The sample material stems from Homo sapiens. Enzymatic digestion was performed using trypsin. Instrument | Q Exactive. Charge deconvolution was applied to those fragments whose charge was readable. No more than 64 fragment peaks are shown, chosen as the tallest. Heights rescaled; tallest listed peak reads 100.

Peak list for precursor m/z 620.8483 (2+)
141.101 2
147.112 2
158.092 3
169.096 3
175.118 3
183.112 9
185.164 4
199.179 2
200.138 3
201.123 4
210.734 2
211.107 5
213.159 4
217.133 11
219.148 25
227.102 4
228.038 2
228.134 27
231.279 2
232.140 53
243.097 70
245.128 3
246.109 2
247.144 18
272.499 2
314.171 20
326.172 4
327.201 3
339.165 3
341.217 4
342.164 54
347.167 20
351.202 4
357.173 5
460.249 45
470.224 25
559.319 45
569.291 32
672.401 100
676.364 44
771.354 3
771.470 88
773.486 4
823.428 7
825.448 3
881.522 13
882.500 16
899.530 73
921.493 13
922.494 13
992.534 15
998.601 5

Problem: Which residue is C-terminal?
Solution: It is arginine (R).

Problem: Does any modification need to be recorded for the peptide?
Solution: Yes, the peptide bears acetylation on the N-terminus.

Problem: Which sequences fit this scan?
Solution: (ac)-AEVQVLVLDGR - 0.99

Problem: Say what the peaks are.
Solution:
mz,ion
175.118,y1
232.140,y2
347.167,y3
460.249,y4
559.319,y5
672.401,y6
771.470,y7
899.530,y8
998.601,y9
243.097,b2
342.164,b3
470.224,b4
569.291,b5
158.092,y1-NH3
881.522,y8-H2O
882.500,y8-NH3
992.534,b9-NH3
314.171,a3
185.164,internal-VL-CO
200.138,internal-VQ-CO
213.159,internal-VL
228.134,internal-VQ
327.201,internal-VQV
339.165,internal-EVQ-H2O
341.217,internal-QVL
357.173,internal-EVQ

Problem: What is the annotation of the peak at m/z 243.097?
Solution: m/z 243.097 is b2: the first 2 residues (AE), charge 1+.

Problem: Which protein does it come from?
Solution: Large ribosomal subunit protein uL13 (RPL13A, P40429), residues 2 to 12.